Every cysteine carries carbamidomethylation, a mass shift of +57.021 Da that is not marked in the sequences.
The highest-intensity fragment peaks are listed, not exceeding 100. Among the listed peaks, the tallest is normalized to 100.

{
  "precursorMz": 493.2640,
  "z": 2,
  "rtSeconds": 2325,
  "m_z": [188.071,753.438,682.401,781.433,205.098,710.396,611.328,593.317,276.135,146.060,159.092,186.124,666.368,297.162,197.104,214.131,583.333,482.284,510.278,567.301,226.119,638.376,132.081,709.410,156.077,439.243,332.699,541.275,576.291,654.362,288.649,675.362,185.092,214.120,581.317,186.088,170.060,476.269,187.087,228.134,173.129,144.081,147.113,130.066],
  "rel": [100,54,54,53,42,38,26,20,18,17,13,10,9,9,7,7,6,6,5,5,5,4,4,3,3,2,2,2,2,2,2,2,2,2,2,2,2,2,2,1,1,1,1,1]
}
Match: GRPQATVAW
Match confidence: confident
Modified residues: none | Backbone bonds with an ion: 6 of 8 | Protein match: Titin (Ttn, A2ASS6) | Specificity: one end was not made by the enzyme | Residues whose order the peaks leave open: G1-R2, P3-Q4
Explained peaks: 159.092 imm W; 187.087 y1-18; 197.104 b2-17; 205.098 y1; 214.131 b2; 226.119 int(PQ); 276.135 y2; 297.162 b6-18^2; 439.243 b4; 482.284 a5; 510.278 b5; 583.333 a6; 593.317 b6-18; 611.328 b6; 682.401 a7; 710.396 b7; 753.438 a8; 781.433 b8

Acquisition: Taxon: Mus musculus. Experimental condition: material: soleus muscle fiber sarcoplasm, laser-microdissected; extract: tryptic digest. The peptides come from proteins digested with trypsin. Analysis was carried out on Q Exactive.